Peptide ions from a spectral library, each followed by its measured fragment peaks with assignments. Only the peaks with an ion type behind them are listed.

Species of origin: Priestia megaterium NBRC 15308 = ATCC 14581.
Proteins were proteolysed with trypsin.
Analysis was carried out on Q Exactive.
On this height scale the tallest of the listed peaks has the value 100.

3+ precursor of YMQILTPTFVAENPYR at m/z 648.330
1193.591 : 3 <y10>
1175.585 : 3 <y10-H2O>
1096.540 : 5 <y9>
995.492 : 25 <y8>
848.425 : 32 <y7>
831.402 : 2 <y7-NH3>
749.358 : 100 <y6>
678.319 : 44 <y5>
660.311 : 5 <y5-H2O>
549.277 : 75 <y4>
536.251 : 8 <b4>
532.251 : 21 <y4-NH3>
447.222 : 2 <internal-TPTF>
435.234 : 42 <y3>
423.169 : 25 <b3>
418.208 : 23 <y3-NH3>
373.191 : 4 <internal-MQI>
346.176 : 5 <internal-PTF>
338.179 : 3 <y2>
328.165 : 11 <internal-PTF-H2O>
321.155 : 5 <y2-NH3>
315.129 : 4 <internal-AEN>
295.111 : 9 <b2>
267.116 : 31 <a2>
260.106 : 12 <internal-MQ>
249.123 : 3 <internal-TF>
247.143 : 8 <internal-FV>
242.149 : 5 <internal-QI>
231.114 : 2 <internal-TF-H2O>
227.175 : 2 <internal-IL>
221.128 : 5 <internal-TF-CO>
219.148 : 22 <internal-FV-CO>
215.139 : 8 <internal-LT>
214.154 : 11 <internal-QI-CO>
201.086 : 5 <internal-AE>
199.180 : 5 <internal-IL-CO>
199.108 : 9 <internal-TP>
197.128 : 8 <internal-LT-H2O>
181.097 : 13 <internal-TP-H2O>
175.119 : 35 <y1>
173.092 : 5 <internal-AE-CO>
171.112 : 15 <internal-VA>
158.092 : 7 <y1-NH3>
143.118 : 6 <internal-VA-CO>
136.076 : 27 <immonium Y>
Certainty: confident

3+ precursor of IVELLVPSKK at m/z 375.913
558.356 : 1 <y5>
459.291 : 20 <y4>
455.289 : 5 <b4>
441.281 : 6 <y4-H2O>
427.290 : 3 <a4>
362.238 : 4 <y3>
356.217 : 4 <internal-ELL>
342.203 : 15 <b3>
338.208 : 4 <internal-ELL-H2O>
324.185 : 5 <b3-H2O>
313.187 : 6 <internal-PSK>
230.150 : 5 <y4++>
221.144 : 3 <y4-H2O++>
213.160 : 12 <b2>
185.165 : 25 <a2>
147.113 : 8 <y1>
130.086 : 9 <y1-NH3>
129.102 : 53 <y1-H2O>
102.055 : 2 <immonium E>
101.108 : 2 <immonium K>
86.097 : 100 <immonium L/I>
84.081 : 45 <immonium K-NH3>
84.045 : 3 <immonium E-H2O>
Certainty: confident